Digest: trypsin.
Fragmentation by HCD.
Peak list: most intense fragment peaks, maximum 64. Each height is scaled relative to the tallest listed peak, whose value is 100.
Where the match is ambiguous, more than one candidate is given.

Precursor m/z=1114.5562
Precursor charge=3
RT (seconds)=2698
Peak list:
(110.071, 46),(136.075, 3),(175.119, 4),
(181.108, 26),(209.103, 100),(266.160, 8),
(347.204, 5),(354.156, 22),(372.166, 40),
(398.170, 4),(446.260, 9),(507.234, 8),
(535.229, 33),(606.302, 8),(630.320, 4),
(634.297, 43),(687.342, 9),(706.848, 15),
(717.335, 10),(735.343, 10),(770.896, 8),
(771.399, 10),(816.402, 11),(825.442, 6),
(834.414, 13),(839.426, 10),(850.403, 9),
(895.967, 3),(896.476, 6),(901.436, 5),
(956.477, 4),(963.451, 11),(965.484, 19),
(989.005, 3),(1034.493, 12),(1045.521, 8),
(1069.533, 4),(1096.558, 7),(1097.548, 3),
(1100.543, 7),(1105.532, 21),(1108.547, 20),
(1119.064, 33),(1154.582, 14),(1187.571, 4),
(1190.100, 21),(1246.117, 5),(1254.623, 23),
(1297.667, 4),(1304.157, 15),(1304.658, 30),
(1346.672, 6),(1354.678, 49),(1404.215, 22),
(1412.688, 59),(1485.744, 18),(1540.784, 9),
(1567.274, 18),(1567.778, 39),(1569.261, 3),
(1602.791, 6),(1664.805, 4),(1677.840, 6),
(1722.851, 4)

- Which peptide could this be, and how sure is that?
    HAYYVTVEAAPYWLHKPQSHLYGPGETAR (confident)

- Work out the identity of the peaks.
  {"y1": 175.119, "y3": 347.204, "y6": 630.320, "y7": 687.342, "y8": 850.403, "y10": 1100.543, "y11": 1187.571, "y13": 1412.688, "y13^2": 706.848, "y14": 1540.784, "y14^2": 770.896, "y15": 1677.840, "y15^2": 839.426, "y16^2": 895.967, "y17^2": 989.005, "y19^2": 1119.064, "y20^2": 1154.582, "y22^2": 1254.623, "y23^2": 1304.157, "y24^2": 1354.678, "y25^2": 1404.215, "y26^2": 1485.744, "y27^2": 1567.274, "y28^2": 1602.791, "b2": 209.103, "b3": 372.166, "b4": 535.229, "b5": 634.297, "b6": 735.343, "b7": 834.414, "b8": 963.451, "b9": 1034.493, "b10": 1105.532, "b14": 1664.805, "b15^2": 901.436, "b16^2": 965.484, "y22-NH3^2": 1246.117, "b3-H2O": 354.156, "b6-H2O": 717.335, "b7-H2O": 816.402, "b16-H2O^2": 956.477, "b18-NH3^2": 1069.533, "a2": 181.108, "a4": 507.234, "a5": 606.302, "precursor-H2O^3": 1108.547, "int. HK": 266.160, "int. AYY": 398.170, "int. PYWLHK": 825.442, "immonium H": 110.071, "immonium Y": 136.075, "y14^2+i": 771.399, "y16^2+i": 896.476, "y23^2+i": 1304.658, "y27^2+i": 1567.778}

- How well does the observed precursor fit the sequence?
  The m/z calculates to 1114.5545, so the error is +1.5 ppm.